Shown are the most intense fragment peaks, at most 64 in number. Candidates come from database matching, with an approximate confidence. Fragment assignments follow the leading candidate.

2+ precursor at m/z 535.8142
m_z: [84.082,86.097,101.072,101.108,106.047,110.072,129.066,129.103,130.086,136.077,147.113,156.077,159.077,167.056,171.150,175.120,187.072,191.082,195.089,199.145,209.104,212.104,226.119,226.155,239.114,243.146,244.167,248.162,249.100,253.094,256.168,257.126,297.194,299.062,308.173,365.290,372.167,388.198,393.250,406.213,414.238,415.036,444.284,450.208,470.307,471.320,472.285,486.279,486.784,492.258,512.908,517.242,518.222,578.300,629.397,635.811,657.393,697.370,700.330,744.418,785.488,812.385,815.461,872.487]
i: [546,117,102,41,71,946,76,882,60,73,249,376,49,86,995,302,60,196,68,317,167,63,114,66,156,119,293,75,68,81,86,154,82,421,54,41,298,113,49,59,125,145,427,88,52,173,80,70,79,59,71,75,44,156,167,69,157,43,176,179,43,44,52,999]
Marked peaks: y1 (147.11); y2 (248.16); y4 (444.28); y6 (629.40); y7 (744.42); y8 (815.46); y9 (872.49); y10 2+ (486.28); b2 (199.15); b3 (256.17); y1-H2O (129.10); y1-NH3 (130.09); a2 (171.15); imm(K-NH3) (84.08); imm(K) (101.11); y10 2+ 13C (486.78)
Proposed peptides:
#1 VVGADGKPVTK - 99%
PTMs: none
Precursor mass error: +0.6 ppm
Intensity explained: 44%
Backbone bonds with an ion: 8 of 10
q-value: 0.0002
Protein's organism: Streptomyces rimosus
Order taken from the database: G6-K7, P8-V9

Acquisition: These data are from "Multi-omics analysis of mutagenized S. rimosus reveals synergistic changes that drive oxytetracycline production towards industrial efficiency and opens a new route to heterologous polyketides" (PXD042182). The sample under study is from Streptomyces rimosus subsp. rimosus. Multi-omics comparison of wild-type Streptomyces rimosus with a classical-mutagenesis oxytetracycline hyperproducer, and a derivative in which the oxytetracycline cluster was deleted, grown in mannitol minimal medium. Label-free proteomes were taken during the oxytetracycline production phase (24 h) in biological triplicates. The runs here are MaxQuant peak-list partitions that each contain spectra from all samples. Recorded for this sample: material: cells. The protein sample was treated with trypsin for digestion. The peptides were measured on Q Exactive HF. These are deconvoluted peaks, so an ion of higher charge, the precursor included, can appear at its 1+ m/z.